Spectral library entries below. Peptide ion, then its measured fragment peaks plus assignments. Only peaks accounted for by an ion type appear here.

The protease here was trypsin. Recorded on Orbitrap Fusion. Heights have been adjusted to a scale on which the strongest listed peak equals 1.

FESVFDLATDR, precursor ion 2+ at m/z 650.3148
120.0807 (1.00) [imm. F] 158.0921 (0.02) [y1-17] 159.1127 (0.15) [SV-28 internal] 175.1188 (0.34) [y1] 187.1073 (0.05) [SV internal] 199.0708 (0.04) [ES-18 internal] 217.0817 (0.02) [ES internal] 249.1228 (0.68) [a2]
263.1020 (0.06) [FD internal] 273.1193 (0.05) [y2-17] 277.1177 (0.44) [b2] 346.1390 (0.32) [b3-18] 364.1494 (0.16) [b3] 374.1660 (0.07) [y3-17] 376.1863 (0.05) [FDL internal] 391.1924 (0.08) [y3]
445.2059 (0.08) [b4-18] 449.2020 (0.05) [SVFD internal] 462.2298 (0.17) [y4] 557.3054 (0.02) [y5-18] 558.2881 (0.02) [y5-17] 575.3136 (0.63) [y5] 690.3409 (0.31) [y6] 820.3835 (0.02) [b7-18]
837.4086 (0.77) [y7] 936.4763 (0.19) [y8] 1005.5015 (0.04) [y9-18] 1023.5087 (0.77) [y9] 1134.5414 (0.03) [y10-18] 1152.5514 (0.09) [y10]
Posterior probability: 0.99

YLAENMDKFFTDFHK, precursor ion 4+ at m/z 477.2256
120.0806 (0.33) [imm. F] 129.1021 (0.16) [y1-18] 136.0755 (1.00) [imm. Y] 157.1332 (0.08) [LA-28 internal] 173.0917 (0.14) [AE-28 internal] 185.1280 (0.05) [LA internal] 201.0867 (0.11) [AE internal] 216.1223 (0.05) [y3^2]
246.0898 (0.06) [NM internal] 249.1594 (0.39) [a2] 266.1606 (0.07) [y2-18] 277.1546 (0.09) [b2] 284.1714 (0.14) [y2] 285.1335 (0.11) [FH internal] 431.2395 (0.11) [y3] 546.2660 (0.10) [y4]
647.3158 (0.13) [y5] 706.3188 (0.05) [y11-18^2] 794.3847 (0.15) [y6] 941.4525 (0.17) [y7] 1184.5797 (0.05) [y9]
Posterior probability: 0.99